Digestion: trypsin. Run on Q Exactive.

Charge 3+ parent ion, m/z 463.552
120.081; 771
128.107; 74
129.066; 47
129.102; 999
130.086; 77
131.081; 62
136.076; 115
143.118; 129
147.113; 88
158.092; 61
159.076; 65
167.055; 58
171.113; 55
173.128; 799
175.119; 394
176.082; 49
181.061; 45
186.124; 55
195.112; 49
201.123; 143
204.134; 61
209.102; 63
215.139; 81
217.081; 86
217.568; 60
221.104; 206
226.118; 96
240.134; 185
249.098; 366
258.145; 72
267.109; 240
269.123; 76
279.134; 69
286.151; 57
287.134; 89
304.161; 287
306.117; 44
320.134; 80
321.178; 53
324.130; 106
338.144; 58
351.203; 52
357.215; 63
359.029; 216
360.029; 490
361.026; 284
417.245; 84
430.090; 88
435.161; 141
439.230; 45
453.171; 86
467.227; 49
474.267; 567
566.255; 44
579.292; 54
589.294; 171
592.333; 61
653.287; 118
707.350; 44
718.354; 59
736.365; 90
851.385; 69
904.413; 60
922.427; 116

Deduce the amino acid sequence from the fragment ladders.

Precursor at m/z 463.552 and 3+, hence neutral mass 1387.634 Da.

Series: y; read from: C-terminus; start: water plus a proton (19.018):
y1 175.119: +156.101 = R
y2 304.161: +129.042 = E
y3 417.245: +113.084 = L/I
y4 474.267: +57.022 = G
y5 589.294: +115.027 = D
y6 736.365: +147.071 = F
y7 851.385: +115.020 = D
y8 922.427: +71.042 = A
From: last y ion; to: whole peptide (MH+); difference: 466.21 = a gap that this step does not resolve

b ladder, starting at 1.007 for a proton, read from the N-terminus:
b2 201.123: +200.116 = a gap consistent with L/I + S, or T + V
b4 467.227: +266.104 = a gap consistent with E + H
b? 653.287: +186.060 = a gap consistent with W, or A + D, or E + G

So far the sequence reads (200.116 Da)(266.104 Da)ADFDGLER, with masses in place of the unread parts. L stands for leucine or isoleucine, which have the same mass.

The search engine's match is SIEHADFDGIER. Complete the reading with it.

Gap 200.116 -> SI (200.116)
Gap 266.104 -> EH (266.102)
The peptide's calculated mass is 1387.637 Da.

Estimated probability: 99%
Matched peaks: 120.081 immonium F; 143.118 internal-GI-CO; 158.092 y1-NH3; 171.113 internal-GI; 173.128 a2; 175.119 y1; 201.123 b2; 209.102 internal-HA; 249.098 internal-EH-H2O; 267.109 internal-EH; 286.151 y2-H2O; 287.134 y2-NH3; 304.161 y2; 320.134 internal-EHA-H2O; 324.130 internal-HAD; 338.144 internal-EHA; 417.245 y3; 439.230 a4; 453.171 internal-EHAD; 467.227 b4; 474.267 y4; 589.294 y5; 653.287 b6; 718.354 y6-H2O; 736.365 y6; 851.385 y7; 904.413 y8-H2O; 922.427 y8